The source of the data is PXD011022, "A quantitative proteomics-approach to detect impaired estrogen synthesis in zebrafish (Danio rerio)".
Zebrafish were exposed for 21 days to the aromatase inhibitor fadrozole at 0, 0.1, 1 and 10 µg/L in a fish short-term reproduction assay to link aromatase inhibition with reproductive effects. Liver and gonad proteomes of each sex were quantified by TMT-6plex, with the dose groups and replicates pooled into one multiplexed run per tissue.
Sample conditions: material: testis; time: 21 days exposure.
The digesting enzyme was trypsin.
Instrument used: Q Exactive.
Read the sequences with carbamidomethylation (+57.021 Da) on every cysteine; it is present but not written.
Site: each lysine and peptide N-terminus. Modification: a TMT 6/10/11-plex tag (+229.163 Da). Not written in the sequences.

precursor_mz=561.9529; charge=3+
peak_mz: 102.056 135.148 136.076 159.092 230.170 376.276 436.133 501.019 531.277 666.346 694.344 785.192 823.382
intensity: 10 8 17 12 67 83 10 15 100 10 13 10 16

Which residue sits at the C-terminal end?
Lysine [K].

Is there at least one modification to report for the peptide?
No modification to report.

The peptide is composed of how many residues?
Residues: 9.

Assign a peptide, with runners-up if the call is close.
WDYENNAWK (99%)

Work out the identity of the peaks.
102.056 (imm(E)), 136.076 (imm(Y)), 159.092 (imm(W)), 230.170 (tag ion), 376.276 (y1), 531.277 (b2), 666.346 (a3), 694.344 (b3), 823.382 (b4)

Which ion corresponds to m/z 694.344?
The peak at m/z 694.344 belongs to b3, i.e. the first 3 residues (WDY), charge 1+.

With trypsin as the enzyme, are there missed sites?
Zero missed sites.

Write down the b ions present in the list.
b2, b3 and b4.